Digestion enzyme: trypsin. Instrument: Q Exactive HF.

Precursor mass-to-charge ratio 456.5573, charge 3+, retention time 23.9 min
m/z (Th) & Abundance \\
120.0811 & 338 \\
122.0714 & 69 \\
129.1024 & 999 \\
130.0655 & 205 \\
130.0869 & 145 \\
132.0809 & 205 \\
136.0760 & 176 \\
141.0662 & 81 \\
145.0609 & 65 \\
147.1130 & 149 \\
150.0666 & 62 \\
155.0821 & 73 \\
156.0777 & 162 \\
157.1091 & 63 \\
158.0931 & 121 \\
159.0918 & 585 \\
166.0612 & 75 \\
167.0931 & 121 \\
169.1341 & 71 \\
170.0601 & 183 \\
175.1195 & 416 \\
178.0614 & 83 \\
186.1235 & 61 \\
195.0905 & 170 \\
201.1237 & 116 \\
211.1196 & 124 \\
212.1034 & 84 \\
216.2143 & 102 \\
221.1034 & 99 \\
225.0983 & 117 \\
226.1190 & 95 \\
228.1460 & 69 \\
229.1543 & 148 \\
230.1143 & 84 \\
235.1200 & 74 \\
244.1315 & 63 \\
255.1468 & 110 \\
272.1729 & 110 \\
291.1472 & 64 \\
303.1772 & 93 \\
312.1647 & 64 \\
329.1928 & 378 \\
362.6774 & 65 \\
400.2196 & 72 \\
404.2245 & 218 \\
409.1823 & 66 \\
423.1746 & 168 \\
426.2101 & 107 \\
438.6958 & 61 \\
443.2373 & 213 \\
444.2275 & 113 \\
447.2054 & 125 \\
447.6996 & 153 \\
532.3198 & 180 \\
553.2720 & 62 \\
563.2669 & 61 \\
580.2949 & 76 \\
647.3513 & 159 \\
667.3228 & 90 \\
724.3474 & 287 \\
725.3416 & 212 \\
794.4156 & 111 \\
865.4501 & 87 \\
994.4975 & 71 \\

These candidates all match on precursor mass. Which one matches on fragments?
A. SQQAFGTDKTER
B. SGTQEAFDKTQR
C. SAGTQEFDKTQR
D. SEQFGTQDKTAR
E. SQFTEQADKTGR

B
Count of matched b and y ions: 1 for A, 9 for B, 6 for C, 1 for D and 2 for E.

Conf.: firm
Peak assignments: immonium F 120.08, b2+ 145.06, y1-H2O+ 157.11, y1-NH3+ 158.09, y1+ 175.12, y2+ 303.18, y3+ 404.22, y4+ 532.32, y9-NH3++ 553.27, y5+ 647.35, y6+ 794.42, y7+ 865.45, y8+ 994.50